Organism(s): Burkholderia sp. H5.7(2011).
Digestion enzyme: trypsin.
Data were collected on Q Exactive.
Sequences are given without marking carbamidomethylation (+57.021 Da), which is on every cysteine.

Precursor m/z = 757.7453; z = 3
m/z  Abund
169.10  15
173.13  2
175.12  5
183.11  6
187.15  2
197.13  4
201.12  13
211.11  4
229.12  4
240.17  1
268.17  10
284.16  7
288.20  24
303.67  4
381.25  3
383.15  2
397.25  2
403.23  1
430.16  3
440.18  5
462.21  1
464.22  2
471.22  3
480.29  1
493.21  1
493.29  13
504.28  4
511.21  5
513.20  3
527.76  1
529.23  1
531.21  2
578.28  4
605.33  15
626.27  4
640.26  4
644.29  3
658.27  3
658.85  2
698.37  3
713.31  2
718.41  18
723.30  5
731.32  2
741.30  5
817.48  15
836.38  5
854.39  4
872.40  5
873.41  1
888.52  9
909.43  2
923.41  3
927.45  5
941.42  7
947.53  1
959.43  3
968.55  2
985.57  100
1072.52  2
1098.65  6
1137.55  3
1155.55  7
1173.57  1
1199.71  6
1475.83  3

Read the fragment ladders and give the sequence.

The precursor sits at m/z 757.7453 with charge 3+, so the neutral mass is 2270.214 Da.

y series | from C-terminus | start H2O + H+ (19.018):
y1 175.12: +156.10 = R
y2 288.20: +113.08 = L/I
y3 403.23: +115.03 = D
y4 504.28: +101.05 = T
y5 605.33: +101.05 = T
y6 718.41: +113.08 = L/I
y7 817.48: +99.07 = V
y8 888.52: +71.04 = A
y9 985.57: +97.05 = P
y10 1098.65: +113.08 = L/I
y11 1199.71: +101.06 = T
Spacing between the final y ion and MH+: 1071.51 = a gap, not read here

In the b series, reading runs from the N-terminus and begins at a proton (1.007):
b2 229.12: +228.11 = a gap (could be D + L/I, or E + V, or M + P, in either order)
b 529.23: +300.11 = a gap (could be H + Y, or N + W, in either order)
b 658.27: +129.04 = E
b 872.40: +214.13 = a gap (could be L/I + T, in either order)
b 959.43: +87.03 = S
b 1072.52: +113.09 = L/I
b 1173.57: +101.05 = T

From these steps alone: [gap 228.11][gap 300.11]E[gap 214.13]SLTLPAVLTTDLR. L is written for L/I.

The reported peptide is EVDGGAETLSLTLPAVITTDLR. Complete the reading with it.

The gap of 228.11 is EV, calculated 228.111.
The gap of 300.11 is DGGA, calculated 300.107.
The gap of 214.13 is TL, calculated 214.132.
Peptide mass: 2270.201 Da (calculated).

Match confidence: 0.99
Fragment assignments:
169.10 → int. PA
175.12 → y1+
201.12 → a2+
211.11 → b2-H2O+
229.12 → b2+
268.17 → int. PAV
288.20 → y2+
381.25 → int. LPAV
383.15 → b4-H2O+
403.23 → y3+
440.18 → b5-H2O+
493.29 → y9++
504.28 → y4+
511.21 → b6-H2O+
529.23 → b6+
605.33 → y5+
640.26 → b7-H2O+
658.27 → b7+
718.41 → y6+
741.30 → b8-H2O+
817.48 → y7+
854.39 → b9-H2O+
872.40 → b9+
888.52 → y8+
941.42 → b10-H2O+
959.43 → b10+
968.55 → y9-NH3+
985.57 → y9+
1072.52 → b11+
1098.65 → y10+
1155.55 → b12-H2O+
1173.57 → b12+
1199.71 → y11+